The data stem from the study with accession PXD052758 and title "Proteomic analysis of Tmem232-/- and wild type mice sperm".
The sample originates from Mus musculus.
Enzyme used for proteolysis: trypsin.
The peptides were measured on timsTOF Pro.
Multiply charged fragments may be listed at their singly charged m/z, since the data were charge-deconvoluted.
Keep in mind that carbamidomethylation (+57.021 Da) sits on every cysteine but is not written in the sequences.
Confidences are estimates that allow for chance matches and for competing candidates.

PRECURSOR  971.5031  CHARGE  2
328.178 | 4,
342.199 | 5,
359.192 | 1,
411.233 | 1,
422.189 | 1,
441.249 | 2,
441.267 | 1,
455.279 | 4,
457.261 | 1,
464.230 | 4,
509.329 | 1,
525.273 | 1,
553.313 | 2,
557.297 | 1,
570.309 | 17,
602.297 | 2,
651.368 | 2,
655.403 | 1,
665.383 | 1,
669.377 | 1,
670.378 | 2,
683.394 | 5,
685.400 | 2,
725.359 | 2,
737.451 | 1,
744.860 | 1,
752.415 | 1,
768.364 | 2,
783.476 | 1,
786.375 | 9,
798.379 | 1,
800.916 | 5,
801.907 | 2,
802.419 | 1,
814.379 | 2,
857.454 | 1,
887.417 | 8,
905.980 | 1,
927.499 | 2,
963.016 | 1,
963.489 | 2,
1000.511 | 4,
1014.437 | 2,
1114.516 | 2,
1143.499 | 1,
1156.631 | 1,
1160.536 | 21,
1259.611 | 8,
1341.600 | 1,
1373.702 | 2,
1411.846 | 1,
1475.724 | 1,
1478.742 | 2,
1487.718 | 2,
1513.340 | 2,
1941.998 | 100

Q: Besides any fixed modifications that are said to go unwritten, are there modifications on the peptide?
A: No modification to report.

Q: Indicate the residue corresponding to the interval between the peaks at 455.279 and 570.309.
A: Difference 115.030, in line with aspartate (D) (residue mass 115.027).

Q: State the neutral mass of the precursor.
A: Take the m/z, subtract 1.00728, multiply what remains by 2, and you get 1940.992 Da.

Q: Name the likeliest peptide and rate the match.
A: {"LDIIDLVCLTGQHSTEK": "confident, 99%"}

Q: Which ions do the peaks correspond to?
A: 342.199 -> b3 | 359.192 -> y3-H2O | 441.267 -> int. IDLV | 455.279 -> b4 | 464.230 -> y4 | 570.309 -> b5 | 655.403 -> a6 | 665.383 -> b6-H2O | 683.394 -> b6 | 768.364 -> y7-H2O | 786.375 -> y7 | 800.916 -> y14^2+ | 857.454 -> y15^2+ | 887.417 -> y8 | 1000.511 -> y9 | 1143.499 -> y10-NH3 | 1156.631 -> b10 | 1160.536 -> y10 | 1259.611 -> y11 | 1478.742 -> b13 | 1487.718 -> y13 | 1941.998 -> p

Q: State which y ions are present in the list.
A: y4, y7, y8, y9, y10, y11, y13, y14 and y15.

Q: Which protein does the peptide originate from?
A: Signal-transducing adaptor protein 1 (Stap1, Q9JM90), residues 69 to 85.